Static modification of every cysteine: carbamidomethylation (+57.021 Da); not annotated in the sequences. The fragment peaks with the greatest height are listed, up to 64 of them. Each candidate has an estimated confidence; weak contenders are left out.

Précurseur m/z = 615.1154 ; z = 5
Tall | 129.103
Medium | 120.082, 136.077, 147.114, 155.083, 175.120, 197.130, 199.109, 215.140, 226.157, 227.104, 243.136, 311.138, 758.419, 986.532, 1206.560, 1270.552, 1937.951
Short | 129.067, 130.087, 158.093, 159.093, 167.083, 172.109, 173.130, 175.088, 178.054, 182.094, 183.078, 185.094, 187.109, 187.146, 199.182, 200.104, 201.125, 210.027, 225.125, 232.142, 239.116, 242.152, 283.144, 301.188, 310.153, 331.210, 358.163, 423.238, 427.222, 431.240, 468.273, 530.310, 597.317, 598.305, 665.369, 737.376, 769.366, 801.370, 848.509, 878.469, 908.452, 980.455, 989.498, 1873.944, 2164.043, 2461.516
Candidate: QAQILEPKPEPSLEIKPEQDGM[Oxidation]EHVGR
Posterior probability: 0.90
Molecular formula: C132H215N37O45S; Calculated monoisotopic mass: 3070.5393 Da; Bond coverage: 10 of 26; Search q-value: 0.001; Protein: Biotin--protein ligase (HLCS, P50747); Organism: Homo sapiens; Measured neutral mass: 3070.541 Da; Residues the ladder does not order: Q1-A2, Q3-K8, P9-E10, P11-K16, P17-D20, G21-M22
Interpreted peaks: 175.120 is y(1) | 232.142 is y(2) | 331.210 is y(3) | 468.273 is y(4) | 597.317 is y(5) | 801.370 is y(7) | 1270.552 is y(11) | 1937.951 is y(17) | 2164.043 is y(19) | 200.104 is b(2) | 158.093 is y(1)-NH3 | 737.376 is y(7)-CH4SO | 980.455 is y(9)-CH4SO | 1206.560 is y(11)-CH4SO | 1873.944 is y(17)-CH4SO | 182.094 is b(2)-H2O | 183.078 is b(2)-NH3 | 310.153 is b(3)-H2O | 311.138 is b(3)-NH3 | 423.238 is b(4)-H2O | 665.369 is b(6)-H2O | 172.109 is a(2) | 427.222 is internal-EPSL

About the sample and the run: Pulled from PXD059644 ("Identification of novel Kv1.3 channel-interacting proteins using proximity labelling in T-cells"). The sample was taken from Homo sapiens. Sample conditions: strain: Jurkat clone E6-1; material: cells; medium: RPMI-1640 with 10% FBS. The proteins were cleaved with trypsin. Recorded on Q Exactive. Charge deconvolution was applied to those fragments whose charge was readable.